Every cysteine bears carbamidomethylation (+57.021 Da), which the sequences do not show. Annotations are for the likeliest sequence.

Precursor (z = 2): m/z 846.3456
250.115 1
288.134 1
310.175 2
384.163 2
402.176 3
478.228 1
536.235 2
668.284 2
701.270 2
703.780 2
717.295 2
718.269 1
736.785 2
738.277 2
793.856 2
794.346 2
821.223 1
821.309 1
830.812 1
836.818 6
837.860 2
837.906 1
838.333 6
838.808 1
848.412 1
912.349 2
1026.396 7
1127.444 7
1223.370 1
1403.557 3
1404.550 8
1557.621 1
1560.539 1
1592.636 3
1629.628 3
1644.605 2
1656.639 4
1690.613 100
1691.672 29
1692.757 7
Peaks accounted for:
ion	m/z
y_5	668.284
y_7	912.349
y_8	1026.396
y_9	1127.444
y_11	1404.550
b_2	288.134
b_3	402.176
y_4-NH3	536.235
b_3-H2O	384.163
parent	1691.672
Assignment: WTNYTNDEDYDQK (secure, 99%)
Modifications: none; Formula: C73H98N18O29; Calculated monoisotopic mass: 1690.6747 Da; Matched intensity: 28%; Backbone bonds with an ion: 6 of 12; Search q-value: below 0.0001; Stretches of unproven order: W1-T2, D7-E8, D9-K13

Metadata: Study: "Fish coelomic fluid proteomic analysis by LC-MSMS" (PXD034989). The protein sample was treated with trypsin for digestion. Instrument = timsTOF Pro.